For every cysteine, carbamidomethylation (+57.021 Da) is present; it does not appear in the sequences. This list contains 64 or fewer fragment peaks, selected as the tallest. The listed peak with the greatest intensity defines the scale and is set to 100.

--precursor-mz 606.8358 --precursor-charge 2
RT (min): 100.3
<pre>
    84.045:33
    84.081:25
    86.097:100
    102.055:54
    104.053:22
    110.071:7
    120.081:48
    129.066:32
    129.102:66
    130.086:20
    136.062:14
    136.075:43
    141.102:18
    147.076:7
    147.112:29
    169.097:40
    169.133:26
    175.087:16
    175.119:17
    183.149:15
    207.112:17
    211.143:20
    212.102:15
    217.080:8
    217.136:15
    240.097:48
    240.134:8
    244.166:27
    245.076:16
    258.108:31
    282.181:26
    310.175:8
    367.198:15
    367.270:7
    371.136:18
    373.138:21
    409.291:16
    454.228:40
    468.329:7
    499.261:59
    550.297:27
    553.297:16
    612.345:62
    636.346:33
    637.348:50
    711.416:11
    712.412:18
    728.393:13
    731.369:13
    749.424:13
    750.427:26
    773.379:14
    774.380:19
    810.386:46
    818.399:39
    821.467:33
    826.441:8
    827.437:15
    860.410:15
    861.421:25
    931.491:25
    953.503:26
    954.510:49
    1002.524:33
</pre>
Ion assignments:
84.045,imm(E-18)
84.081,imm(K-17)
86.097,imm(L/I)
102.055,imm(E)
104.053,imm(M)
129.102,y_1-18
130.086,y_1-17
147.112,y_1
183.149,a_2
211.143,b_2
244.166,y_2
282.181,b_3
550.297,y_10^2
731.369,y_6
818.399,y_7
931.491,y_8
1002.524,y_9
First choice: LPALSVQEMPK
Confidence: firm, 99%
Other possibilities: nothing close
Mods: none | Chemical formula: C54H93N13O16S | Precursor error: -1.1 ppm | Backbone bonds with an ion: 7 of 10 | Observed mass: 1211.657 Da

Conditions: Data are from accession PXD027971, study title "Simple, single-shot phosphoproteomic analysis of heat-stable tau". Organisms in this study: Macaca mulatta and Rattus norvegicus. Recorded for this sample: material: dorsolateral prefrontal cortex; time: 28.6 years of age; age group: aged; extract: heat-stable fraction, total lysate (unenriched). The proteins underwent trypsin digestion. The instrument used was Q Exactive.